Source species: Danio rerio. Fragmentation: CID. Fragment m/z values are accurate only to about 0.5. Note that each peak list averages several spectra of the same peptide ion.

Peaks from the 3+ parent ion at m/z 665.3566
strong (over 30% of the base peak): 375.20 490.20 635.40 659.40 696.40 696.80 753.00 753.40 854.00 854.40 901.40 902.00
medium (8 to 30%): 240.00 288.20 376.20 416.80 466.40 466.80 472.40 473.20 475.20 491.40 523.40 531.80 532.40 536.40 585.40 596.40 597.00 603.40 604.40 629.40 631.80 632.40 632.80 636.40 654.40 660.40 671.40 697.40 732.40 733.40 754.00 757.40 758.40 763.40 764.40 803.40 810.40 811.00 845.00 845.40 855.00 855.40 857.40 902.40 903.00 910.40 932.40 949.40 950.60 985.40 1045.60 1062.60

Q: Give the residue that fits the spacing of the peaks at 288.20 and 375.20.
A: Measured gap 87.00 versus residue mass 87.03: a match to serine (S).

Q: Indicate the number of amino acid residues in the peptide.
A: A total of 19 residues.

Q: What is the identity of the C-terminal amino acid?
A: R, that is, arginine.

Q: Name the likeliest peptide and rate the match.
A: PAAPQAVQSVLEAELDSIR
Conf.: almost certain

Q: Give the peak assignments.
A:
m/z 288.20: y2
m/z 375.20: y3
m/z 376.20: y3 13C
m/z 475.20: b10^2+
m/z 490.20: y4
m/z 491.40: y4 13C
m/z 523.40: y9^2+
m/z 531.80: b11^2+
m/z 536.40: b6
m/z 596.40: b12^2+
m/z 603.40: y5
m/z 604.40: y5 13C
m/z 631.80: b13^2+
m/z 635.40: b7
m/z 636.40: b7 13C
m/z 659.40: precursor-H2O^3+
m/z 696.40: b14^2+
m/z 732.40: y6
m/z 733.40: y6 13C
m/z 753.00: b15^2+
m/z 763.40: b8
m/z 764.40: b8 13C
m/z 803.40: y7
m/z 810.40: b16^2+
m/z 854.00: b17^2+
m/z 901.40: b18-H2O^2+
m/z 910.40: b18^2+
m/z 932.40: y8
m/z 949.40: b10 or y18^2+
m/z 1045.60: y9 or b11-NH3
m/z 1062.60: b11